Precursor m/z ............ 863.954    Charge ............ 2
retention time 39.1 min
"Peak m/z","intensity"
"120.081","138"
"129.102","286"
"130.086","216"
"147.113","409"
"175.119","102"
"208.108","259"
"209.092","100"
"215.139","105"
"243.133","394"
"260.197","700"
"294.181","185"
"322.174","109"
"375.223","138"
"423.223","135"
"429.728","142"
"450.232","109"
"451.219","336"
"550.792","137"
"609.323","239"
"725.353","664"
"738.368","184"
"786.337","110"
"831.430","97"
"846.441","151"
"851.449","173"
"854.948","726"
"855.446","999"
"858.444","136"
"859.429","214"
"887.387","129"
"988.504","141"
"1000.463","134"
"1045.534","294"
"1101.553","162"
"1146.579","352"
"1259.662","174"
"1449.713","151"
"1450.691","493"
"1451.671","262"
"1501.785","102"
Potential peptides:
1) QPLELTGHLESFDIK: 99%
Mods: none
Backbone bonds with an ion: 11 of 14
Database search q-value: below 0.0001
Observed mass: 1725.893 Da
Residues whose order the peaks leave open: Q1-P2, L3-E4, S11-F12
Explained peaks:
m/z 147.113: y1
m/z 260.197: y2
m/z 375.223: y3
m/z 609.323: y5
m/z 738.368: y6
m/z 851.449: y7
m/z 988.504: y8
m/z 1045.534: y9
m/z 1146.579: y10
m/z 1259.662: y11
m/z 1501.785: y13
m/z 129.102: y1-H2O
m/z 130.086: y1-NH3
m/z 208.108: b2-H2O
m/z 209.092: b2-NH3
m/z 322.174: b3-NH3
m/z 450.232: b4-H2O
m/z 451.219: b4-NH3
m/z 858.444: b8-H2O
m/z 859.429: b8-NH3
m/z 429.728: b8-H2O^2
m/z 1101.553: b10-NH3
m/z 550.792: b10-H2O^2
m/z 1449.713: b13-H2O
m/z 1450.691: b13-NH3
m/z 725.353: b13-H2O^2
m/z 854.948: precursor-H2O^2
m/z 855.446: precursor-NH3^2
m/z 215.139: internal LT
m/z 243.133: internal LE
m/z 120.081: immonium F

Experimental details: Digestion of the proteins employed trypsin. Data acquired on Q Exactive.